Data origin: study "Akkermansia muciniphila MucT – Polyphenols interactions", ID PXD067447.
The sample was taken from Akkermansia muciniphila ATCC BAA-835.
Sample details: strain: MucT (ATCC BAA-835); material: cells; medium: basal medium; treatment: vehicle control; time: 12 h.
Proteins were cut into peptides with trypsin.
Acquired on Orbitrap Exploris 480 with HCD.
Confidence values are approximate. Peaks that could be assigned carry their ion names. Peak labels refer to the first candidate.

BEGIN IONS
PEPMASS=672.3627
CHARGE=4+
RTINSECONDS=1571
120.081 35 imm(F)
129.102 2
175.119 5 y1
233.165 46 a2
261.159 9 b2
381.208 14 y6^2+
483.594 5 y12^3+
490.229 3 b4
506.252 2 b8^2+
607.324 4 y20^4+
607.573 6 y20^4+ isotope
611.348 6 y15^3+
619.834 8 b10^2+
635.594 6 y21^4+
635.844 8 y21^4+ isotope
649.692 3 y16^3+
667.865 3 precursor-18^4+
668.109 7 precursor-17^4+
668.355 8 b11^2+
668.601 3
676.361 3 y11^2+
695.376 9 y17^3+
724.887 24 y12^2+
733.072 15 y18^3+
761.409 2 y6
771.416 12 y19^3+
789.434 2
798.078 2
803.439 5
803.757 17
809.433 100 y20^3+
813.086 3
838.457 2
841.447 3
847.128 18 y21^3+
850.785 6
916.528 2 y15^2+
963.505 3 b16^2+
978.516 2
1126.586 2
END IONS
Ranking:
1. FINDLHDRVKPSFLKDMEAVRR (0.99)
Modifications: none
Calculated mass: 2685.4173 Da
Backbone bonds with an ion: 12 of 21
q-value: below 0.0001
From protein: oligopeptidase A (Amuc_2167, B2UPU6)
Neutral mass: 2685.422 Da